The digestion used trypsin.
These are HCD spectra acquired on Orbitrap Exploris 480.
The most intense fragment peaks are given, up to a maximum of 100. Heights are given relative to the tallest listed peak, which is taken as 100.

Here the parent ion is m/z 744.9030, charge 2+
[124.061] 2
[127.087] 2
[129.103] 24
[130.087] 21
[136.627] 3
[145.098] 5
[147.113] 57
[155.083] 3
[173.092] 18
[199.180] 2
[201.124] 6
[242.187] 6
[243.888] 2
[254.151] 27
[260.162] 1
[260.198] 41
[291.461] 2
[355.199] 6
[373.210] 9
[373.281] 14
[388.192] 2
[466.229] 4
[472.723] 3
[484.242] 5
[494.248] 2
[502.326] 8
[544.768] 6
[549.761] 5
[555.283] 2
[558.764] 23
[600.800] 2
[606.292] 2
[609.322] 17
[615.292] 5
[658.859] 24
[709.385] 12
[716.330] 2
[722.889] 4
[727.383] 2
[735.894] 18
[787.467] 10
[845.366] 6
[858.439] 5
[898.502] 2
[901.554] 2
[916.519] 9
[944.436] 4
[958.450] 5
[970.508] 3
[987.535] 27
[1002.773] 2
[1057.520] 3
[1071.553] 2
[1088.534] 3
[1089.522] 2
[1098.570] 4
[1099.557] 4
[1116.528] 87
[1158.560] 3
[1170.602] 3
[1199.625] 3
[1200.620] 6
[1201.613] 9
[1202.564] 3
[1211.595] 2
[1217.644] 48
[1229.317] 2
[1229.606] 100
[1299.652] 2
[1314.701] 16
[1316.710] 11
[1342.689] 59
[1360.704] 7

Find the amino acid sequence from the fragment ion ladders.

The neutral mass of the precursor (m/z 744.9030, 2+) is 1487.791 Da.

Beginning at water plus a proton (19.018), read the y ions from the C-terminus:
y1 147.113: +128.095 = K
y2 260.198: +113.085 = L/I
y3 373.281: +113.083 = L/I
y4 502.326: +129.045 = E
y6 787.467: +285.141 = a mass that would fit E + R, or V + W
y7 916.519: +129.052 = E
y 1217.644: +301.125 = a mass that would fit D + W
y 1316.710: +99.066 = V
Intact peptide (MH+) less the final y ion: 172.09 = a mass that would fit A + T

b series, reading in from the N-terminus, initial value a proton (1.007):
b2 173.092: +172.085 = a mass that would fit A + T
b4 373.210: +200.118 = a mass that would fit L/I + S, or T + V
b 858.439: +485.229 = a stretch that the mass alone does not identify
b 1116.528: +258.089 = tentatively E + E
b 1229.606: +113.078 = L/I
b 1342.689: +113.083 = L/I
From the last b ion to the whole peptide (MH+, less water): 128.10 = K

Between the cleavages of b 373.210 and y 1217.644, by the precursor mass: 101.05 = T
Between the cleavages of b 373.210 and y 916.519, by the precursor mass: 200.08 = a mass that would fit A + E, or C + P
Between the cleavages of b 858.439 and y 787.467, by the precursor mass: 156.10 = R
Between the cleavages of b 858.439 and y 502.326, by the precursor mass: 129.04 = E

What the steps support is (172.085 Da)VT(200.08 Da)EREELLK; they leave the rest open. Mass does not tell L from I, so L stands for either.

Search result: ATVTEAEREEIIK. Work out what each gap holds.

The gap of 172.085 is AT, calculated 172.085.
The gap of 200.08 is EA, calculated 200.080.
The peptide's calculated mass is 1487.783 Da.

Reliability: 99%
Peak assignments: 129.103 = y1-H2O; 130.087 = y1-NH3; 145.098 = a2; 147.113 = y1; 155.083 = b2-H2O; 173.092 = b2; 201.124 = internal TV; 242.187 = y2-H2O; 254.151 = b3-H2O; 260.198 = y2; 355.199 = b4-H2O; 373.210 = b4; 373.281 = y3; 484.242 = b5-H2O; 494.248 = b9(2+); 502.326 = y4; 549.761 = b10-H2O(2+); 555.283 = b6-H2O; 558.764 = b10(2+); 609.322 = y10(2+); 658.859 = y11(2+); 709.385 = y12(2+); 735.894 = parent-H2O(2+); 787.467 = y6; 858.439 = b8; 898.502 = y7-H2O; 916.519 = y7; 1099.557 = y9-NH3; 1116.528 = b10; 1199.625 = y10-H2O; 1200.620 = y10-NH3; 1201.613 = a11; 1211.595 = b11-H2O; 1217.644 = y10; 1229.606 = b11; 1314.701 = a12; 1316.710 = y11; 1342.689 = b12